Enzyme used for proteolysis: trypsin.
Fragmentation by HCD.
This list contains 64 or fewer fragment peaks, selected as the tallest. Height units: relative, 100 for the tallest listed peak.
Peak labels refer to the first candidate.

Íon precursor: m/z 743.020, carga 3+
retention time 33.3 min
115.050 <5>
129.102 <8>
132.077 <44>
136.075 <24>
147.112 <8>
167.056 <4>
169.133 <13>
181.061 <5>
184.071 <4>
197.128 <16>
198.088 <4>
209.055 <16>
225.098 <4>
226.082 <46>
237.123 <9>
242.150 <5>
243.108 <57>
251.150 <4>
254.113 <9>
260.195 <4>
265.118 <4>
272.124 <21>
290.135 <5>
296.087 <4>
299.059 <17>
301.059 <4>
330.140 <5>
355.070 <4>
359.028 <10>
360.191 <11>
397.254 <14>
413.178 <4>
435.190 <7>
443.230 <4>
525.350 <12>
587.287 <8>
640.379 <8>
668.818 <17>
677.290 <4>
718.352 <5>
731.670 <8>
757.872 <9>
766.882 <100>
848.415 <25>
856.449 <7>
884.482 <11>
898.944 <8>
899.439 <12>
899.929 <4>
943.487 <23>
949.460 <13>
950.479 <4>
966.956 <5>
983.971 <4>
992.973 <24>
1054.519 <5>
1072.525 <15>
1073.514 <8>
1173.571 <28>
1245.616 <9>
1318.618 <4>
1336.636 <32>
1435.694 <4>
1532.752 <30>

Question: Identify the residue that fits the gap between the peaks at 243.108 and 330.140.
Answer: gap=87.032; residue=serine (S); residue mass=87.032

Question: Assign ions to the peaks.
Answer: {"147.112": "y1", "260.195": "y2", "397.254": "y3", "525.350": "y4", "640.379": "y5", "856.449": "y7", "943.487": "y8", "1072.525": "y9", "1173.571": "y10", "587.287": "y10++", "1336.636": "y11", "668.818": "y11++", "1435.694": "y12", "718.352": "y12++", "1532.752": "y13", "766.882": "y13++", "848.415": "y14++", "898.944": "y15++", "949.460": "y16++", "992.973": "y17++", "243.108": "b2", "330.140": "b3", "129.102": "y1-H2O", "1054.519": "y9-H2O", "1318.618": "y11-H2O", "757.872": "y13-H2O++", "983.971": "y17-H2O++", "225.098": "b2-H2O", "226.082": "b2-NH3", "413.178": "b4-H2O", "677.290": "b6-H2O", "169.133": "internal-PV-CO", "197.128": "internal-PV", "237.123": "internal-TY-CO", "251.150": "internal-HL", "265.118": "internal-TY", "272.124": "internal-STT-H2O", "290.135": "internal-STT", "360.191": "internal-YPV", "136.075": "immonium Y", "899.439": "y15++ M+1"}

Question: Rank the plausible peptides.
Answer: NQSTTYPVYTESTDDKHLK
Confidence: 0.99

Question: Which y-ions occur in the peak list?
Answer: y1, y2, y3, y4, y5, y7, y8, y9, y10, y11, y12, y13, y14, y15, y16 and y17.

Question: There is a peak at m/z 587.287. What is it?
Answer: The ion observed at m/z 587.287 is y10++. It represents the last 10 residues (TESTDDKHLK), charge 2+.

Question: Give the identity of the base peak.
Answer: The m/z 766.882 peak is y13++, meaning the last 13 residues (PVYTESTDDKHLK), charge 2+.

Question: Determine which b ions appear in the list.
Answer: b2 and b3.